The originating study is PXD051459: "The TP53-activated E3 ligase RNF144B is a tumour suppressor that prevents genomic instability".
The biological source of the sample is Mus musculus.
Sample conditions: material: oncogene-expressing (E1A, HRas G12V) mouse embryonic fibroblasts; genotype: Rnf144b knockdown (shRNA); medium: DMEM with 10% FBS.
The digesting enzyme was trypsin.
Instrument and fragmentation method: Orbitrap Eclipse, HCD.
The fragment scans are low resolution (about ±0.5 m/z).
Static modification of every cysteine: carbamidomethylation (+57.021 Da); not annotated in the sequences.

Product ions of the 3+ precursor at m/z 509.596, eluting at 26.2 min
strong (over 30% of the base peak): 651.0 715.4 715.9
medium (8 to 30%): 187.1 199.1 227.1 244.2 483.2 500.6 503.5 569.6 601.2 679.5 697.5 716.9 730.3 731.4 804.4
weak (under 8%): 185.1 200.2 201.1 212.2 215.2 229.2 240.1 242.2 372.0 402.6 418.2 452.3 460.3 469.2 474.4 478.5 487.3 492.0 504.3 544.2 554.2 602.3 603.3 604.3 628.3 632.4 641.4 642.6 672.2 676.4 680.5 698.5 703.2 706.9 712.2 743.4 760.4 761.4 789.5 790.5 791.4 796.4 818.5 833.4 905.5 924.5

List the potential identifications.
PEYGRPSVSAPNPR
Est. probability: 99%

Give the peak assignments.
651.0	y12++
715.4	y13++
199.1	a2
569.6	y11++
227.1	b2
483.2	y4
603.3	b5
487.3	b9++
924.5	y9
641.4	y6
628.3	b12++
554.2	y5
604.3	b5 isotope

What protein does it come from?
Valine--tRNA ligase (Vars1, Q9Z1Q9), residues 320 to 333.

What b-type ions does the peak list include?
b2, b5, b9 and b12.